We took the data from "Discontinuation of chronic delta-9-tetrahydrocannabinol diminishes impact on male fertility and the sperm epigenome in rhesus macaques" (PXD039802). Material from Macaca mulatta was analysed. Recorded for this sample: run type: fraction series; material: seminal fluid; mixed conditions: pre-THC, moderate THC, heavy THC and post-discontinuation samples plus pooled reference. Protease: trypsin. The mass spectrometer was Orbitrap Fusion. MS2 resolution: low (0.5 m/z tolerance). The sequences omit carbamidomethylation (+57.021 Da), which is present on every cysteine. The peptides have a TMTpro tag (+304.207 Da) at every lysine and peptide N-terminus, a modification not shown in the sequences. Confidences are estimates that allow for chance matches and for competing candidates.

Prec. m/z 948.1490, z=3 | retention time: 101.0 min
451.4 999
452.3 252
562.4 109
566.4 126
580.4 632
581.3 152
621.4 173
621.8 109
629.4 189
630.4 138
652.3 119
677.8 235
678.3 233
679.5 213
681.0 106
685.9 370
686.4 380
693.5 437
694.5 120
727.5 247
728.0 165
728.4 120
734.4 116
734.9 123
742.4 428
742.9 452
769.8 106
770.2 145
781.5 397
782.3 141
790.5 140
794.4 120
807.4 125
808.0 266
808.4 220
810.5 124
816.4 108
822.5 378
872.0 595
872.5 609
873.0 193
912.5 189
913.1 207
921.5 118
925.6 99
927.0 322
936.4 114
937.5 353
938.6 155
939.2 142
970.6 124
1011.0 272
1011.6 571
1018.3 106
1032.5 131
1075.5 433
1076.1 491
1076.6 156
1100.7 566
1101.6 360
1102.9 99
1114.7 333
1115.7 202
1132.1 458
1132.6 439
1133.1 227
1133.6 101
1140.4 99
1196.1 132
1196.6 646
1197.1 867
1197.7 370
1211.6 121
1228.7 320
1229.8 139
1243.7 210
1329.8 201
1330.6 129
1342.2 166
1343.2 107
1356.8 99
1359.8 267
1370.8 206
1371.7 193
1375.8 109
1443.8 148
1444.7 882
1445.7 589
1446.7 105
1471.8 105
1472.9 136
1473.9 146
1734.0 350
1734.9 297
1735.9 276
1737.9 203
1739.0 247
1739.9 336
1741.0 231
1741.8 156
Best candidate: CVTEHYFLLM(+15.99)QYDELEK
Confidence: 90%
Other contenders: CVTEH(+15.99)YFLLMQYDELEK (prob. 5%)
Too few site-determining ions to place the modification firmly.
Calculated monoisotopic mass: 2841.4214 Da
Mass error: +1.3 ppm
Bond coverage: 11 of 16
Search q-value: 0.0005
Order taken from the database: C1-V2, T3-E4, H5-F7
Interpreted peaks (top candidate): 451.4 (y1), 452.3 (y1 isotope), 562.4 (y2-18), 580.4 (y2), 581.3 (y2 isotope), 621.4 (b7^2), 693.5 (y3), 694.5 (y3 isotope), 734.4 (b9^2), 794.4 (b4), 808.0 (b10^2), 822.5 (y4), 872.0 (b11^2), 937.5 (y5), 938.6 (y5 isotope), 1011.0 (b13^2), 1075.5 (b14^2), 1100.7 (y6), 1101.6 (y6 isotope), 1132.1 (b15^2), 1140.4 (y15^2), 1196.6 (b16^2), 1228.7 (y7), 1229.8 (y7 isotope), 1375.8 (y8)